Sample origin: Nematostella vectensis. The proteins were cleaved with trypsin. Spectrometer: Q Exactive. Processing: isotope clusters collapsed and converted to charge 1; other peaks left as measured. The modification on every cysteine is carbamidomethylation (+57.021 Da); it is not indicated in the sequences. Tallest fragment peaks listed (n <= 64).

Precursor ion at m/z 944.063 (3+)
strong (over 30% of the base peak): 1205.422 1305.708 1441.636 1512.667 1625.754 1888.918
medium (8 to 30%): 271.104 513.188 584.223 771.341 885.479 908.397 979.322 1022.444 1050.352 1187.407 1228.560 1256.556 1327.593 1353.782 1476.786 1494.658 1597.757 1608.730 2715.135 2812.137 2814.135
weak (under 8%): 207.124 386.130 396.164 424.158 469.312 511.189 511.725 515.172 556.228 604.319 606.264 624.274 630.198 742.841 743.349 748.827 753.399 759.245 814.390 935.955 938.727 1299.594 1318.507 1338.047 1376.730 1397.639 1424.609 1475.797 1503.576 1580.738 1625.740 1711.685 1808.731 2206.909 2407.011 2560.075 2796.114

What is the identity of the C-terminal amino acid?
H, that is, histidine.

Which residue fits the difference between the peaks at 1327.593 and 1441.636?
They sit 114.043 apart, and that matches asparagine (N) (residue mass 114.043).

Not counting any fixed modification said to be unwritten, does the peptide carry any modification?
No modifications to list.

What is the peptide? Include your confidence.
DGNHSLFHNPHANALPEGYEDEDDH
How sure: 99%

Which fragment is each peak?
1205.422 is y10, 1512.667 is b14, 1625.754 is b15, 1441.636 is b13, 1022.444 is b9, 1228.560 is a11, 1256.556 is b11, 1608.730 is b15-NH3, 1327.593 is b12, 1597.757 is a15, 979.322 is y8, 1494.658 is b14-H2O, 908.397 is b8, 271.104 is y2, 1187.407 is y10-H2O, 2715.135 is y24, 771.341 is b7, 1808.731 is y16, 630.198 is y5, 606.264 is b6-H2O, 424.158 is b4, 396.164 is a4, 511.189 is b5, 515.172 is y4, 2407.011 is y21, 743.349 is a7, 1424.609 is b13-NH3, 604.319 is int. PHANAL, 386.130 is y3, 1503.576 is y13, 511.725 is b9^2+, 2206.909 is y19, 1318.507 is y11, 2560.075 is b23, 1338.047 is b24^2+, 624.274 is b6, 1299.594 is a12, 1711.685 is y15, 759.245 is y6